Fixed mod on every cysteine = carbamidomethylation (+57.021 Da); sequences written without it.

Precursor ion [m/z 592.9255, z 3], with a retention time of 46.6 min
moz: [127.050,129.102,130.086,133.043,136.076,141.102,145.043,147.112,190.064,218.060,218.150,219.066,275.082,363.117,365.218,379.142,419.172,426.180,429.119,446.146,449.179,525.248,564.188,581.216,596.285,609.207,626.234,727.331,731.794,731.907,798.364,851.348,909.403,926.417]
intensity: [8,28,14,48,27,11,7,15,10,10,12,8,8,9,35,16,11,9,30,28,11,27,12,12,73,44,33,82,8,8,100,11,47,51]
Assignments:
  147.112 y1 +K
  218.150 y2 +A
  365.218 y3 +F
  525.248 y4 +C
  596.285 y5 +A
  727.331 y6 +M
  798.364 y7 +A
  926.417 y8 +Q
  218.060 b2 +CG
  275.082 b3 +G
  446.146 b5 +GN
  609.207 b6 +Y
  851.348 b7 +K[GG]
  426.180 b7(2+)
  129.102 y1-H2O
  130.086 y1-NH3
  909.403 y8-NH3
  429.119 b5-NH3
  133.043 a1
  190.064 a2
  581.216 a6
  363.117 internal-MAC
  379.142 internal-ACF
  136.076 imm. Y
Best hit: CGGGNYK[GG]QAMACFAK
Confidence: 0.99
Mods: a diglycine remnant of ubiquitin on K7; Error: +0.3 ppm; Bonds covered: 12 of 14; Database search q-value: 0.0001; Source protein: Antiviral innate immune response effector IFIT1 (Ifit1, Q64282); Species: Mus musculus; Neutral mass: 1775.755 Da; Order not fixed by the main ion series: C1-G2, G4-N5

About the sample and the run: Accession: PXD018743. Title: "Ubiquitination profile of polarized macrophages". Sample organism: Mus musculus. The proteins underwent trypsin digestion. Fragmentation was carried out by HCD, with Q Exactive as the instrument.